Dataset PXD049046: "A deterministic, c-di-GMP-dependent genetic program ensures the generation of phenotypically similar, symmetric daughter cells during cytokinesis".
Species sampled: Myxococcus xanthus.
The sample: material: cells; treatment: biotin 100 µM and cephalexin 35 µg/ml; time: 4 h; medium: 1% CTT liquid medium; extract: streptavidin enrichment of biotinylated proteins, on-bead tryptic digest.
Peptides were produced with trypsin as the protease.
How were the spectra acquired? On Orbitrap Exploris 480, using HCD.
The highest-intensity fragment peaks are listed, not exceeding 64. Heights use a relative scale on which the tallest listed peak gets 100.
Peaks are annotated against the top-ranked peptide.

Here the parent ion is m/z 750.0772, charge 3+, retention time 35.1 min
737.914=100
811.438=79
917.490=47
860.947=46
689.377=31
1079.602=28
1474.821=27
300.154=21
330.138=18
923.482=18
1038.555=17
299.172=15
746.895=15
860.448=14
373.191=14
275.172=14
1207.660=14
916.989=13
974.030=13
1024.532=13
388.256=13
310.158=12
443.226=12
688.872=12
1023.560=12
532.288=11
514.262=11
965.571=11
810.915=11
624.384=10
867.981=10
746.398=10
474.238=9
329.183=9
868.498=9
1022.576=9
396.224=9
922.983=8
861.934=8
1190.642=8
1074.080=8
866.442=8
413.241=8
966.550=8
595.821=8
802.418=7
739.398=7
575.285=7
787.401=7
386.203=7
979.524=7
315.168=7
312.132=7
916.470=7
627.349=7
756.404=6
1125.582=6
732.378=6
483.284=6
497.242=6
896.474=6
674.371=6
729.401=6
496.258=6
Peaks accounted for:
275.17 → y3
299.17 → b3
312.13 → int NSQ-H2O
315.17 → int INS
329.18 → int SQI
330.14 → int NSQ
386.20 → b4
388.26 → y4
396.22 → int PGIQ
443.23 → int INSQ
483.28 → y9++
514.26 → b5
595.82 → y12-NH3++
624.38 → y6
627.35 → b6
729.40 → y15-NH3++
737.91 → y15++
756.40 → b7-H2O
867.98 → y17++
868.50 → y8
1022.58 → y10
1023.56 → b10-H2O
1079.60 → y11
1190.64 → y12-NH3
1207.66 → y12
1474.82 → y15
Top candidate: AINSQIFPGIQGGPLMHVIAGK, probability 99%
Modified residues: none
Error: -4.5 ppm
Cleavages seen: 13 of 21
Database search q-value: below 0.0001